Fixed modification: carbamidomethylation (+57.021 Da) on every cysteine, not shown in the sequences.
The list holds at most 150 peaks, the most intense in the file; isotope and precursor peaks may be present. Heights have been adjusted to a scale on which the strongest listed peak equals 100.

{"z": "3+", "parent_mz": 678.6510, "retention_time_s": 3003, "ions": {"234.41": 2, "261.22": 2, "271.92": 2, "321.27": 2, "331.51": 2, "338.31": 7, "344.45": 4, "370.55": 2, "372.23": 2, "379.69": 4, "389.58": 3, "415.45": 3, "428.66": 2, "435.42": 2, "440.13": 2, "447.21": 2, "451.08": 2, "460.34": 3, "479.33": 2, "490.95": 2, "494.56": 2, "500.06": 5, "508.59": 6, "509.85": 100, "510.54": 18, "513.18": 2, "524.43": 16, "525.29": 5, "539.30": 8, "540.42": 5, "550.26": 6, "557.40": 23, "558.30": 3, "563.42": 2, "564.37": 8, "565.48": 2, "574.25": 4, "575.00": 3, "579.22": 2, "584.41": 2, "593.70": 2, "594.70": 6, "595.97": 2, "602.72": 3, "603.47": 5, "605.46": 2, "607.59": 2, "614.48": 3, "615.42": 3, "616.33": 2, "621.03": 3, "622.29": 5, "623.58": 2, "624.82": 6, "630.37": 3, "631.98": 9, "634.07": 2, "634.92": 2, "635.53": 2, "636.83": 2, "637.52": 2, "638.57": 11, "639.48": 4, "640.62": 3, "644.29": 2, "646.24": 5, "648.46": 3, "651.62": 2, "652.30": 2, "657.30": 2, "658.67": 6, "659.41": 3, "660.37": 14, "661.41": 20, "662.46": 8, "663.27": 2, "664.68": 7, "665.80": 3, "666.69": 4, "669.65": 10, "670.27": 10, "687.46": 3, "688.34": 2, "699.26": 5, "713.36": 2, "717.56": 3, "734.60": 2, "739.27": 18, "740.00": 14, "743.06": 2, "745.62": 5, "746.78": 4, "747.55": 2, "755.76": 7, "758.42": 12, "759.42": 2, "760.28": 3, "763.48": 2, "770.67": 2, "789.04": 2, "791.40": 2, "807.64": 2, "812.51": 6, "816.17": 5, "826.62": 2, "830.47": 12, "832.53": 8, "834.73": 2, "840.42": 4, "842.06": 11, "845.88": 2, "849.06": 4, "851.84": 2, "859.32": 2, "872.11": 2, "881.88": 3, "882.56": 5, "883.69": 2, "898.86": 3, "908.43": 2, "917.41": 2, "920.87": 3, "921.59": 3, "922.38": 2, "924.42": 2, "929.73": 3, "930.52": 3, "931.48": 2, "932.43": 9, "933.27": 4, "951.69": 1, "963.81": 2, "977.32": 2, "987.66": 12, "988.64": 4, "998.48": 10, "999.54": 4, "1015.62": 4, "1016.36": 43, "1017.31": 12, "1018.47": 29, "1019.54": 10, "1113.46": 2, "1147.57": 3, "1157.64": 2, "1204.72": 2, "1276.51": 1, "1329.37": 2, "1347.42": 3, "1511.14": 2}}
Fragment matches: 338.31 is y2 +YR | 524.43 is y3 +W | 687.46 is y4 +Y | 758.42 is y5 +A | 1018.47 is y7 +PY | 509.85 is y7++ | 1147.57 is y8 +E | 659.41 is y10++ +LG | 739.27 is y11++ +C | 832.53 is y13++ +GE | 932.43 is y15++ +TV | 830.47 is b8 | 1016.36 is b10 +GE | 670.27 is y4-NH3 | 539.30 is b6-H2O | 998.48 is b10-H2O | 557.40 is b6 or b11++ | 525.29 is y3 isotope | 759.42 is y5 isotope | 999.54 is b10-H2O isotope | 1017.31 is b10 isotope | 1019.54 is y7 isotope
Putative peptide: AVTVGECLGEPYAYWYR
Estimated confidence: 0.99
Bonds covered: 11 of 16
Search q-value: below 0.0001
Order not fixed by the main ion series: A1-V2, T3-V4, G5-E6, P11-Y12, Y16-R17

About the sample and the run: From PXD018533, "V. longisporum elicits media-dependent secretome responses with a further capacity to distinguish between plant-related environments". Sample species: Verticillium longisporum. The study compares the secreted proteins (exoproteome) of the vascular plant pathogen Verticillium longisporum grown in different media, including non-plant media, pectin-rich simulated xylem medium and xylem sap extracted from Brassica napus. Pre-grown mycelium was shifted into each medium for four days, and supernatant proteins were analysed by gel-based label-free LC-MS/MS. Sample conditions: strain: Vl43; material: culture supernatant (exoproteome); medium: simulated xylem medium; time: 4 days in test medium after 4 days pre-culture. The digestion used trypsin. Instrument: LTQ Orbitrap Velos (fragmentation by CID). Low-resolution MS/MS; allow 0.5 m/z on fragment masses.